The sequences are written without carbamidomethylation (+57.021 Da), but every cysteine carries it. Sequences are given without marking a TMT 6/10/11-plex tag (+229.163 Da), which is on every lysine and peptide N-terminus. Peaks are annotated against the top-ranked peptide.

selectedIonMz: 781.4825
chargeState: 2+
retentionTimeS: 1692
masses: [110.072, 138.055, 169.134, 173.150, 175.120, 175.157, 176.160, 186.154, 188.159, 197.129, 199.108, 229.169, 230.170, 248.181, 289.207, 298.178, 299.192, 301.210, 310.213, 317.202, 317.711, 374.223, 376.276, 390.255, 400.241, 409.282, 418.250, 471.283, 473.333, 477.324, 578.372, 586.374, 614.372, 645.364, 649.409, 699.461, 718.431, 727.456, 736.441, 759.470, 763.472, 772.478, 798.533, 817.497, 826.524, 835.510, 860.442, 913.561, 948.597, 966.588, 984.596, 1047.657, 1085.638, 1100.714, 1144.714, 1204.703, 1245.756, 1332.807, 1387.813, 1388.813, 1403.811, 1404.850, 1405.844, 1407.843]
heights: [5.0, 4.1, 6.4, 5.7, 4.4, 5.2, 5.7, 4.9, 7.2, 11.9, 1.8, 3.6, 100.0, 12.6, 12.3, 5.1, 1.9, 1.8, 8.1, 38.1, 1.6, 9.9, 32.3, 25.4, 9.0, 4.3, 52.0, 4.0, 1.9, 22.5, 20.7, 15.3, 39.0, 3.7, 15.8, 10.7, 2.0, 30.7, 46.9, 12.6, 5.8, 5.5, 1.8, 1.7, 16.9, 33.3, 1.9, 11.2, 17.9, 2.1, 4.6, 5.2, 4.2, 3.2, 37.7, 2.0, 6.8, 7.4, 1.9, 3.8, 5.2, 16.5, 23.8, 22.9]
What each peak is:
376.276 y1
477.324 y2
578.372 y3
649.409 y4
736.441 y5
835.510 y6
948.597 y7
1047.657 y8
1144.714 y9
1245.756 y10
317.202 b1
418.250 b2
614.372 b4
727.456 b5
826.524 b6
913.561 b7
984.596 b8
1085.638 b9
718.431 y5-H2O
817.497 y6-H2O
400.241 b2-H2O
966.588 b8-H2O
289.207 a1
390.255 a2
586.374 a4
699.461 a5
798.533 a6
772.478 prec-H2O++
169.134 int. PV-CO
197.129 int. PV
199.108 int. TP
298.178 int. TPV
310.213 int. PVI
409.282 int. PVIV
230.170 intact tag
Call: STPVIVSATTK [0.99]
Formula: C64[13C]8H126N14[15N]2O21
Precursor mass error: +0.8 ppm
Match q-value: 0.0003
Species: Homo sapiens
Neutral mass: 1560.950 Da
Order taken from the database: none

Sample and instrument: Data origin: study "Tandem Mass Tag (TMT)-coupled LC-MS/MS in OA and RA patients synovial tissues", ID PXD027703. In terms of species, the sample is from Homo sapiens. Recorded for this sample: run type: fraction series; material: synovial tissue; mixed groups: rheumatoid arthritis pools and osteoarthritis pools; extract: high pH reversed-phase peptide fraction. The peptides result from digestion with trypsin. Fragment spectra were generated by HCD and measured on Q Exactive.